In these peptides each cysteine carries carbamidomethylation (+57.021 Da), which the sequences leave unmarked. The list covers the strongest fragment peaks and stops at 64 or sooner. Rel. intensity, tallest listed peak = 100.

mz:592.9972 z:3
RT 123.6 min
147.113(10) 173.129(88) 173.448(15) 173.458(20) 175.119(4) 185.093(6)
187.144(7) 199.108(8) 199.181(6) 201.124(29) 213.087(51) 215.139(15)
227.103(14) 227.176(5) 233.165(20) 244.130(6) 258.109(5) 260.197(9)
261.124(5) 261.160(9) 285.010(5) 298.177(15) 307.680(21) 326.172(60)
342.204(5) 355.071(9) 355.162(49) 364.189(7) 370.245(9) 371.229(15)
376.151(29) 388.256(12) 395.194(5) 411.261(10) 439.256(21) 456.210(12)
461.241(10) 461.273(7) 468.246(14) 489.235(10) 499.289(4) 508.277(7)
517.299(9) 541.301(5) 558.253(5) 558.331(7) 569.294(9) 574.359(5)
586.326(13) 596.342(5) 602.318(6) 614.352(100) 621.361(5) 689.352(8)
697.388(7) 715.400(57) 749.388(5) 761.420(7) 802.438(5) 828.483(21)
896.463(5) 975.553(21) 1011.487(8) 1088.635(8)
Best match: SIYPDILFITPEQLK, 0.99
Modified residues: none | Theoretical neutral mass: 1775.9709 Da | Bonds covered: 12 of 14 | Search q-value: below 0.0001 | Protein: Anaerobic ribonucleoside-triphosphate reductase (nrdD, D5RA83) | Residues: 383-397 | Organism: Fusobacterium nucleatum | Stretches of unproven order: S1-I2, D5-I6
Identified fragments:
- 147.113: y1
- 173.129: a2
- 185.093: internal-PD-CO
- 187.144: internal-IT-CO
- 199.108: internal-TP
- 199.181: internal-IL-CO
- 201.124: b2
- 213.087: internal-PD
- 215.139: internal-IT
- 227.103: internal-PE
- 227.176: internal-IL
- 233.165: internal-LF-CO
- 258.109: internal-EQ
- 260.197: y2
- 261.124: internal-YP
- 261.160: internal-LF
- 307.680: y5^2
- 326.172: internal-PDI
- 342.204: internal-DIL
- 355.162: internal-PEQ
- 364.189: b3
- 370.245: y3-H2O
- 371.229: y3-NH3
- 376.151: internal-YPD
- 388.256: y3
- 439.256: internal-PDIL
- 456.210: internal-TPEQ
- 461.241: b4
- 468.246: internal-PEQL
- 489.235: internal-IYPD
- 499.289: y4-H2O
- 517.299: y4
- 558.253: b5-H2O
- 586.326: internal-PDILF
- 596.342: y5-H2O
- 614.352: y5
- 689.352: b6
- 697.388: y6-H2O
- 715.400: y6
- 802.438: b7
- 828.483: y7
- 975.553: y8
- 1088.635: y9

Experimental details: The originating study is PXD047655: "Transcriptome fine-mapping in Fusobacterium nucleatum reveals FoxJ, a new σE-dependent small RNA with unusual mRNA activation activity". The sample was prepared from Fusobacterium nucleatum subsp. nucleatum ATCC 23726. Experimental condition: strain: ATCC 23726; material: cells; genome: NZ_CP028109.1. The proteins underwent trypsin digestion. Spectra were recorded on Orbitrap Fusion using HCD fragmentation.